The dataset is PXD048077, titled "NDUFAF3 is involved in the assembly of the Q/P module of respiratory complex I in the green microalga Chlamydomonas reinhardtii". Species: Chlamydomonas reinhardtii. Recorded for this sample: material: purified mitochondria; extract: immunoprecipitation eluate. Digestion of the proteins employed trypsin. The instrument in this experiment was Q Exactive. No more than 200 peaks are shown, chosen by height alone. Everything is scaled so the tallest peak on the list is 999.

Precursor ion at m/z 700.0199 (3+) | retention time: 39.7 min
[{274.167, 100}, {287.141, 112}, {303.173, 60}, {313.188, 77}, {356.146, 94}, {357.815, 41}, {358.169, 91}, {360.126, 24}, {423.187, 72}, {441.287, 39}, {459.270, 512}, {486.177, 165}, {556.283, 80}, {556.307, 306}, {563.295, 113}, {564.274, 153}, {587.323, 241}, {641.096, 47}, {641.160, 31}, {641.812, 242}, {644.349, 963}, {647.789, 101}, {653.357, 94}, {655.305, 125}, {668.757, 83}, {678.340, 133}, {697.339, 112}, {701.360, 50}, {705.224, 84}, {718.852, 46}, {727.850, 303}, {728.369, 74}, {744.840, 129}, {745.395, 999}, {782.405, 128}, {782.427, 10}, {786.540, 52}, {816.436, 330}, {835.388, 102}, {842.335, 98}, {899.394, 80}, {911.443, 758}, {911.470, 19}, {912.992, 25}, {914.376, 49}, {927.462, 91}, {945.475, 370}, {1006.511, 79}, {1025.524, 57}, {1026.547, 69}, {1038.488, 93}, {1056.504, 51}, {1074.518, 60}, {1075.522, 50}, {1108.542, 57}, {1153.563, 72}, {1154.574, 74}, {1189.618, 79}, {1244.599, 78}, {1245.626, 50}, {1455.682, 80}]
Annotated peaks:
745.395,y8
644.349,y7
911.443,b8
459.270,y5
945.475,y10
816.436,y9
556.307,b5
727.850,b13^2
641.812,b11^2
587.323,y6
782.405,b7
356.146,int PEE
653.357,b6
358.169,int ATGQ
927.462,y10-H2O
1006.511,b9-H2O
313.188,int AQL
728.369,y8-NH3
1154.574,b10 isotope
1153.563,b10
303.173,y3
1074.518,y11
1056.504,y11-H2O
1075.522,y11 isotope
718.852,b13-H2O^2
441.287,b4
Call: KAQLDPEELEEATGQGVGAR
Match confidence: 0.99
Modified residues: none; Explained intensity: 69%; Cleavages seen: 13 of 19; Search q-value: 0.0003; Protein match: WW domain-containing protein (CHLRE_09g408700v5, A0A2K3DFH5); Location: 146-165; Precursor neutral mass: 2097.038 Da